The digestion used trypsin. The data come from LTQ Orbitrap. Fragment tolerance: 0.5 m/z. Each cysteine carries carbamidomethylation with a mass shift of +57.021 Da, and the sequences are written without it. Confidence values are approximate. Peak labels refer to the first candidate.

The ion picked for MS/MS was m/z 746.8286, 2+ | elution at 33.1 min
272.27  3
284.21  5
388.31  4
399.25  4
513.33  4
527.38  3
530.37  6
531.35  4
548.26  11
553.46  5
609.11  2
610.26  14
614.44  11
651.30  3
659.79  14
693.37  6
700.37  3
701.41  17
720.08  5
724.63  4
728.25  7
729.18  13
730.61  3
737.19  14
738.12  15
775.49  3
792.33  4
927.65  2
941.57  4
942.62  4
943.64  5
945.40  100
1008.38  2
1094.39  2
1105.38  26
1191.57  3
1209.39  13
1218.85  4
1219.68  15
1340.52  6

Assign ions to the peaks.
284.21 [y(2)], 399.25 [y(3)], 527.38 [y(4)], 614.44 [y(5)], 701.41 [y(6)], 945.40 [y(8)], 1105.38 [y(9)], 553.46 [y(9)(2+)], 1219.68 [y(10)], 610.26 [y(10)(2+)], 659.79 [y(11)(2+)], 388.31 [b(4)], 548.26 [b(5)], 792.33 [b(7)], 1094.39 [b(10)], 1209.39 [b(11)], 1340.52 [b(12)], 927.65 [y(8)-H2O], 530.37 [b(5)-H2O], 775.49 [b(7)-NH3], 1191.57 [b(11)-H2O], 738.12 [p-H2O(2+)]

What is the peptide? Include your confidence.
SSVNCPFSSQDMK(+6.02) - 99%

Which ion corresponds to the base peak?
m/z 945.40 corresponds to y(8), i.e. the last 8 residues (PFSSQDMK), charge 1+.